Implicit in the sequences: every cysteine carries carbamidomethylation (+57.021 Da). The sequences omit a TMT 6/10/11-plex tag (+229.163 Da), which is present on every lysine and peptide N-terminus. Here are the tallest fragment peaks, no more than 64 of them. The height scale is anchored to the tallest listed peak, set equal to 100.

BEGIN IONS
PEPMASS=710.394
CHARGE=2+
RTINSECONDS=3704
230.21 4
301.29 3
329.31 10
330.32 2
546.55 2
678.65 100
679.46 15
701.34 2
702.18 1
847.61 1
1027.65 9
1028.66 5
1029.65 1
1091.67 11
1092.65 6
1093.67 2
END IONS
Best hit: VPM[Oxidation]GIGSGSTIR, probability 0.60
Ion assignments: 1091.67 = y11 | 329.31 = b1 | 1092.65 = y11 13C | 301.29 = a1 | 546.55 = y11++

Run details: Species sampled: Synechococcus elongatus PCC 7942 = FACHB-805. Sample conditions: strain: PCC 7942; time: dusk; extract: insoluble pellet fraction. The digest was prepared with trypsin. Instrument = Orbitrap Fusion Lumos; fragmentation = CID. MS2 resolution: low (0.5 m/z tolerance).